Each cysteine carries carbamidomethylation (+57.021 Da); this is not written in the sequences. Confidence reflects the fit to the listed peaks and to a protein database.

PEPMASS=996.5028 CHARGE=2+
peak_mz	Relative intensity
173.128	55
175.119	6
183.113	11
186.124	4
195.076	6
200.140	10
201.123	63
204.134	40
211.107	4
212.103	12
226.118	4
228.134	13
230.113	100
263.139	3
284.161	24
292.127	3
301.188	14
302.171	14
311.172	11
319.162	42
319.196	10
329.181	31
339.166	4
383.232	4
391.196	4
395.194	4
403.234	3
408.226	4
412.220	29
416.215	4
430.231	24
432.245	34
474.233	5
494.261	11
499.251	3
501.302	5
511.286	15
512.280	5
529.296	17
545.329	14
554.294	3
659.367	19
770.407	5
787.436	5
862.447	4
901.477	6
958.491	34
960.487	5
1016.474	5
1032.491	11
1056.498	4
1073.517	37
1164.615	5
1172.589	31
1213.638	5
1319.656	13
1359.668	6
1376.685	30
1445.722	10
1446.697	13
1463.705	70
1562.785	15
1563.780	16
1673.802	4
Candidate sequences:
1) TVTQVSGFVDGNQNLLDGK 0.99
Theoretical neutral mass: 1990.9960 Da
Mass error: -2.5 ppm
Cleavages seen: 16 of 18
Source protein: OmpA family protein (SPO3088, Q5LNW5)
Protein's organism: Ruegeria pomeroyi
Peak labels:
  204.134 y2
  319.162 y3
  432.245 y4
  545.329 y5
  659.367 y6
  787.436 y7
  901.477 y8
  958.491 y9
  1073.517 y10
  1172.589 y11
  1319.656 y12
  1376.685 y13
  1463.705 y14
  1562.785 y15
  201.123 b2
  302.171 b3
  430.231 b4
  529.296 b5
  186.124 y2-H2O
  770.407 y7-NH3
  1056.498 y10-NH3
  1359.668 y13-NH3
  1445.722 y14-H2O
  1446.697 y14-NH3
  1673.802 y16-NH3
  183.113 b2-H2O
  284.161 b3-H2O
  412.220 b4-H2O
  511.286 b5-H2O
  512.280 b5-NH3
  173.128 a2
  501.302 a5
  200.140 internal QV-CO
  212.103 internal TQ-H2O
  228.134 internal QV
  230.113 internal TQ
  292.127 internal SGF
  311.172 internal VTQ-H2O
  329.181 internal VTQ
  391.196 internal VSGF
  416.215 internal TQVS
  1563.780 y15 13C

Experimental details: Organisms in this study: Alteromonas macleodii and Ruegeria pomeroyi DSS-3. Recorded for this sample: strain: DSS-3; material: cells; medium: acetate. Digestion: trypsin. Analysis was carried out on Orbitrap Fusion.